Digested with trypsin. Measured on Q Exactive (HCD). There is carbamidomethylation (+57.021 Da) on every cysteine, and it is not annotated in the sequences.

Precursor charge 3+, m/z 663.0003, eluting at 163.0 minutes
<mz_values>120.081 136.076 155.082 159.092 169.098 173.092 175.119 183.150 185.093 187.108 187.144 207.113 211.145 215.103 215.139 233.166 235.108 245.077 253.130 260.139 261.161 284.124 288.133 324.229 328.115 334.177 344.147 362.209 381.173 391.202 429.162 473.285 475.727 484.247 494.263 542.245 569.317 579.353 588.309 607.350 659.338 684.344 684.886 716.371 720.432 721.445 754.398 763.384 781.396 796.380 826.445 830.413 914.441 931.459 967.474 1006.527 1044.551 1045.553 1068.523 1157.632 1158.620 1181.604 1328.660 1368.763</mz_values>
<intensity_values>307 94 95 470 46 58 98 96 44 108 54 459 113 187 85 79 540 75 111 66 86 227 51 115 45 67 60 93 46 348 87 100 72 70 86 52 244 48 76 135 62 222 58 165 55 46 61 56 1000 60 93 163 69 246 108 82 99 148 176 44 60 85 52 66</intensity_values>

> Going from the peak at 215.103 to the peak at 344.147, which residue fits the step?
The difference is 129.044, which corresponds to glutamate (E), residue mass 129.043.

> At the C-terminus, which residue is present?
Arginine, R.

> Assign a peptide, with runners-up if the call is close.
VDETTLFLTWPDGHVTR
Reliability: almost certain
Runners-up: none

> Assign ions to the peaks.
175.119 -> y1, 569.317 -> y5, 684.344 -> y6, 781.396 -> y7, 391.202 -> y7 2+, 967.474 -> y8, 484.247 -> y8 2+, 1068.523 -> y9, 1181.604 -> y10, 215.103 -> b2, 344.147 -> b3, 763.384 -> y7-H2O, 475.727 -> y8-NH3 2+, 187.108 -> a2, 187.144 -> int(TL-CO), 215.139 -> int(TL), 233.166 -> int(LF-CO), 245.077 -> int(DE), 260.139 -> int(TW-CO), 261.161 -> int(LF), 288.133 -> int(TW), 362.209 -> int(TLF), 120.081 -> imm(F), 159.092 -> imm(W)

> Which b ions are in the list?
b2 and b3.